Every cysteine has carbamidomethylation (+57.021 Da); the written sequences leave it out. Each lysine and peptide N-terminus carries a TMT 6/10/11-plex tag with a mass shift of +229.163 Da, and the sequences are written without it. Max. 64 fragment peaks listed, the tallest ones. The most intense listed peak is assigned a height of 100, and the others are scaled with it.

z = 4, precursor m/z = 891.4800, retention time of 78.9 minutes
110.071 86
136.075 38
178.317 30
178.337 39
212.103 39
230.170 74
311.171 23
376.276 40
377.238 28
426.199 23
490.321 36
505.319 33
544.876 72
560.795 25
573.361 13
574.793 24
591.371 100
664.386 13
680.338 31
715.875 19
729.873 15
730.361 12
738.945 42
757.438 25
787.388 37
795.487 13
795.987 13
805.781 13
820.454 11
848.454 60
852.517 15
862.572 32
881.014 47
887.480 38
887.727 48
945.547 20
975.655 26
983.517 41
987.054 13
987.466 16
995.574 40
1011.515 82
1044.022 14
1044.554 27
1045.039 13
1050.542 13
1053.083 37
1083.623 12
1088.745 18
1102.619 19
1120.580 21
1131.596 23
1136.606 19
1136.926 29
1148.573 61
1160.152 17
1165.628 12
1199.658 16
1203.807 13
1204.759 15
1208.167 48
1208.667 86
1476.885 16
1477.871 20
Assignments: imm(H) = 110.071, imm(Y) = 136.075, int(PN) = 212.103, whole tag = 230.170, int(PNV) = 311.171, y1 = 376.276, b1 = 377.238, int(PNVD) = 426.199, b2 = 490.321, y2 = 505.319, y5^2+ = 544.876, b3-H2O = 573.361, b7^2+ = 574.793, b3 = 591.371, b9^2+ = 680.338, b10^2+ = 729.873, y8^2+ = 738.945, b11^2+ = 787.388, y9^2+ = 795.487, y9^2+ isotope = 795.987, y17^3+ = 805.781, a5 = 820.454, b5 = 848.454, y10^2+ = 852.517, y3 = 862.572, y11^2+ = 881.014, y4 = 975.655, a6 = 983.517, y13-NH3^2+ = 987.054, b15^2+ = 987.466, y13^2+ = 995.574, b6 = 1011.515, b16^2+ = 1044.022, y14^2+ = 1053.083, y5 = 1088.745, y15^2+ = 1102.619, a7 = 1120.580, b7 = 1148.573, y17-NH3^2+ = 1199.658, y17^2+ = 1208.167, y17^2+ isotope = 1208.667, y8 = 1476.885
Suggested sequence: FLTPCYHPNVDTQGNICLDILKEK
Certainty: near certain, 99%
Other possibilities: n/a
Monoisotopic mass: 3561.8932 Da | Precursor error: -0.7 ppm | Intensity explained: 76% | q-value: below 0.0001 | Source protein: Ubiquitin-conjugating enzyme E2 C (UBE2C, O00762) | Organism: Homo sapiens | Observed mass: 3561.891 Da | Residues the ladder does not order: P4-C5, P8-N9, T12-Q13, C17-D19

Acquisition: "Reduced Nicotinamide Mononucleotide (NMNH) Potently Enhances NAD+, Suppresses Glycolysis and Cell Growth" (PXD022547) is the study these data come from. The sample was taken from Homo sapiens. Cleavage enzyme: trypsin. Recorded with HCD fragmentation (instrument: Orbitrap Fusion Lumos).